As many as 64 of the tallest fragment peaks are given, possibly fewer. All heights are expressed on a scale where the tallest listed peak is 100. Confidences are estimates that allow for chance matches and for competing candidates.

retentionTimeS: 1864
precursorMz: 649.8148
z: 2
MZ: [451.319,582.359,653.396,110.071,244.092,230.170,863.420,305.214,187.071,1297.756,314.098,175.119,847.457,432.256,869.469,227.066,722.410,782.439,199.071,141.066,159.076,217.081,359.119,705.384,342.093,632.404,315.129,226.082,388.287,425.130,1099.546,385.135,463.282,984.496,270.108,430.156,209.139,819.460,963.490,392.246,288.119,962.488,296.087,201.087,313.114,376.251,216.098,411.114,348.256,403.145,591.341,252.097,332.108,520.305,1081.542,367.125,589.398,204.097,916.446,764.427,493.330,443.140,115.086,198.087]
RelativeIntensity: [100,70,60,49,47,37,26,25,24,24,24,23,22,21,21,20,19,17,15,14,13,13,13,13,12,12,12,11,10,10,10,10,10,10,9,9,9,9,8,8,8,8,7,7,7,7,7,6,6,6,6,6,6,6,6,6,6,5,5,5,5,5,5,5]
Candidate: ADQDSEAMK(+304.21) (prob. 99%)
Modified residues: a TMTpro tag on K9 | Formula: C46[13C]7H88N12[15N]2O21S | Theoretical neutral mass: 1297.6145 Da | Precursor error: +0.4 ppm | Intensity explained: 43% | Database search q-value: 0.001 | Neutral mass: 1297.615 Da
Assignments:
ion	m/z
y1	451.319
y2	582.359
y3	653.396
y4	782.439
y5	869.469
y6	984.496
b2	187.071
b3	315.129
b4	430.156
y4-H2O	764.427
a2	159.076
int SEA-H2O	270.108
int SEA	288.119
int DSE-H2O	314.098
int DSE	332.108
int DQD	359.119
int DSEA	403.145
tag ion	305.214

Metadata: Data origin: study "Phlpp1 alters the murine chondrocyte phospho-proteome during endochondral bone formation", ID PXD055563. This sample is of Mus musculus origin. Conditions of this sample: material: chondrocytes; extract: total protein (unenriched); fraction: 04. Protease used: trypsin. Recorded on Orbitrap Fusion Lumos.